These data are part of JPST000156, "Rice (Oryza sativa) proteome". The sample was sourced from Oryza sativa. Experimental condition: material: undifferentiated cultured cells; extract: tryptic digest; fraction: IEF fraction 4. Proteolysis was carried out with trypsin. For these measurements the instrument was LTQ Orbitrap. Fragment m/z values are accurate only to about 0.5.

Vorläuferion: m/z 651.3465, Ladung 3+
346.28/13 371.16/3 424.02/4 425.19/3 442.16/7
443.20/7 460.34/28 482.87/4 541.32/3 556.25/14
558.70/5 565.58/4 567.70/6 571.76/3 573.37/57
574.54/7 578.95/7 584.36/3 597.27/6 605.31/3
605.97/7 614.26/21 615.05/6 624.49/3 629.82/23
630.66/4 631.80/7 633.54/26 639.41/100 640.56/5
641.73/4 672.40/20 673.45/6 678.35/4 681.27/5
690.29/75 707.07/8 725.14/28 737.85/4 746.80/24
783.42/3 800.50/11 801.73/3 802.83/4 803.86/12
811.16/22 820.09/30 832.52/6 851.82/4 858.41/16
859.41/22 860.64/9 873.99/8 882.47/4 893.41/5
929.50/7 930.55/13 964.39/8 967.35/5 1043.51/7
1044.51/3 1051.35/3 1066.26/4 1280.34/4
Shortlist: {"LSLPGEGAPAASTQVINGGGR": 0.99}
Mods: none
Calculated mass: 1951.0123 Da
Error: +2.7 ppm
Explained intensity: 46%
Bond coverage: 10 of 20
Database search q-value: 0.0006
Neutral mass: 1951.018 Da
Stretches of unproven order: L1-L3, P4-E6, G7-A8, P9-A11, S12-T13, G19-R21
Explained peaks: 346.28 [y4] | 460.34 [y5] | 482.87 [b11++] | 556.25 [y6-NH3] | 573.37 [y6] | 574.54 [y6 13C] | 614.26 [y13++] | 672.40 [y7] | 673.45 [y7 13C] | 678.35 [y15++] | 690.29 [b15++] | 746.80 [b16++] | 783.42 [y8-NH3] | 800.50 [y8] | 803.86 [b17++] | 811.16 [y18-H2O++] | 820.09 [y18++] | 832.52 [b18++]